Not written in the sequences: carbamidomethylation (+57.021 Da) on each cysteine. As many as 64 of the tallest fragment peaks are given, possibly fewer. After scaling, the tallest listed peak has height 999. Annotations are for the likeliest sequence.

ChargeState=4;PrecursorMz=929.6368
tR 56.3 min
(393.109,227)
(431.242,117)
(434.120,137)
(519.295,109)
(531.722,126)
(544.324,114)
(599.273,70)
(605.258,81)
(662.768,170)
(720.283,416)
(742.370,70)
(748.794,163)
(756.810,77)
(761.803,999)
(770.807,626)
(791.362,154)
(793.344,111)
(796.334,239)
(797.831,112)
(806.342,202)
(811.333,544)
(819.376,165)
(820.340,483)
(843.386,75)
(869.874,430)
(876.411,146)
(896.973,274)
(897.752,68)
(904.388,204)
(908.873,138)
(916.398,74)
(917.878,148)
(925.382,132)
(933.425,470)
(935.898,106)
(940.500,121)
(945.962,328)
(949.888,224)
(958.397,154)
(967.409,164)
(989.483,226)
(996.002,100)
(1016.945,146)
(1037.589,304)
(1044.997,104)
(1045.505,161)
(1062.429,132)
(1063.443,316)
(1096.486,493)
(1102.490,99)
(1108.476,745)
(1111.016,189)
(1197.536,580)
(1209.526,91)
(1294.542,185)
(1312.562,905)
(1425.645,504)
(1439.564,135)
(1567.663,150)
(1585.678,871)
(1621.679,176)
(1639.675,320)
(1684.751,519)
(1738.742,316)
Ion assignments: 431.242 [y3], 544.324 [y4], 819.376 [y6], 933.425 [y7], 1096.486 [y8], 1197.536 [y9], 599.273 [y9 2+], 1312.562 [y10], 1425.645 [y11], 1585.678 [y12], 793.344 [y12 2+], 1684.751 [y13], 1108.476 [y27 3+], 916.398 [y7-NH3], 1294.542 [y10-H2O], 1567.663 [y12-H2O], 917.878 [b16-H3PO4 2+], 967.409 [b17-H3PO4 2+], 1016.945 [b18-H3PO4 2+], 925.382 [precursor-NH3 4+], 519.295 [int(PQPPV)]
Match: S(ph)PQPPVEEEDEHFDDTVVCLDTYNCDLHFK
ID confidence: 0.85
Other possibilities: SPQPPVEEEDEHFDDT(ph)VVCLDTYNCDLHFK (prob. 0.05)
Chemical formula: C157H228N39O60PS2
Monoisotopic mass: 3714.5168 Da
Mass error: +0.4 ppm
Protein: Heterogeneous nuclear ribonucleoprotein U (HNRNPU, Q00839)
Position in protein: 271-300
Taxon: Homo sapiens

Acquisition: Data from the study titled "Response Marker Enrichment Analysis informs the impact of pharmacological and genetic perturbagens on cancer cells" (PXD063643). The analysed material came from Homo sapiens. Sample details: strain: P31/FUJ; material: acute myeloid leukaemia cell line cells; health: acute myeloid leukaemia; treatment: cytarabine; dose: 2 µM; time: 24 h; extract: phosphopeptide enrichment (TiO2). Digestion: trypsin. The measurements were made on Q Exactive.